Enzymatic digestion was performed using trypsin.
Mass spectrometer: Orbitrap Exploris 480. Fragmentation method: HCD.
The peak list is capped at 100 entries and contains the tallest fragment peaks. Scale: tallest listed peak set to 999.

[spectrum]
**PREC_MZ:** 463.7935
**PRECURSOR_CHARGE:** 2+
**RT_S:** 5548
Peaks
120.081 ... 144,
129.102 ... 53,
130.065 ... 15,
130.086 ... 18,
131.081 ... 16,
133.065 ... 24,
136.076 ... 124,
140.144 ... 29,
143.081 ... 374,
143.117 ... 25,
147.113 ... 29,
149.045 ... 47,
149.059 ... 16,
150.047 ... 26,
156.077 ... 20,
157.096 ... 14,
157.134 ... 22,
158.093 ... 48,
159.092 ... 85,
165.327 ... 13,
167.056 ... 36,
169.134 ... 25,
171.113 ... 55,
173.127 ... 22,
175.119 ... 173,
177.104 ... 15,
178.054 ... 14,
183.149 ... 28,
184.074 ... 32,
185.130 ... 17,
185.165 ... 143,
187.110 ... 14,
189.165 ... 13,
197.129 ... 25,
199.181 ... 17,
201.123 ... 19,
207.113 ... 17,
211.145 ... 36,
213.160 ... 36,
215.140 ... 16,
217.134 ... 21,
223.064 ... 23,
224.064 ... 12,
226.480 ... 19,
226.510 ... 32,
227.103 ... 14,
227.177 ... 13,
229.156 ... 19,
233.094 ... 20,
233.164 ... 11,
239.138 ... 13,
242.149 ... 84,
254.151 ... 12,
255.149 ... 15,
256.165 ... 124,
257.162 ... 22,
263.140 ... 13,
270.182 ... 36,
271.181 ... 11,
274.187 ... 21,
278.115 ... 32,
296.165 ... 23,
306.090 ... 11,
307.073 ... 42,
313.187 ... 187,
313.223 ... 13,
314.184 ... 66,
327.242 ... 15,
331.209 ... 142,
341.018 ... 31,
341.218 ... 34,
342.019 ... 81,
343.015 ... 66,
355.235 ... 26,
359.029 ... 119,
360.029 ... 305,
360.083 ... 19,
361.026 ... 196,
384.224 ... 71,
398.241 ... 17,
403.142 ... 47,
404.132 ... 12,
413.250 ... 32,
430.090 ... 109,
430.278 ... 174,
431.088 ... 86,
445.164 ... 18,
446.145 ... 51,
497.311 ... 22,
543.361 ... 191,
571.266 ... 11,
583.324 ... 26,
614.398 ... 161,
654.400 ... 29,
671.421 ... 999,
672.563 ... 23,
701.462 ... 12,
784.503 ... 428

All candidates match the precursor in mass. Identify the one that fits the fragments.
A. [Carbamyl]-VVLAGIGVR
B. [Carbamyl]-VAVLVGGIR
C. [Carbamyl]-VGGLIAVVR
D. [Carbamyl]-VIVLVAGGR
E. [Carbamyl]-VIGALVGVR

Answer: E

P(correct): 85%
Labelled peaks: 671.421 (y7), 784.503 (y8), 143.081 (b1), 543.361 (y5), 313.187 (b3), 430.278 (y4), 175.119 (y1), 614.398 (y6), 185.165 (internal-LV-CO), 331.209 (y3), 256.165 (b2), 242.149 (internal-IGA), 384.224 (b4), 314.184 (y3-NH3), 171.113 (internal-IG), 129.102 (internal-VG-CO), 158.093 (y1-NH3), 213.160 (internal-LV), 270.182 (internal-LVG), 341.218 (internal-GALV), 413.250 (y4-NH3), 654.400 (y7-NH3), 355.235 (internal-IGAL), 143.117 (internal-IG-CO), 257.162 (y2-NH3), 157.134 (internal-AL-CO), 497.311 (b5), 274.187 (y2), 185.130 (internal-AL), 157.096 (internal-VG)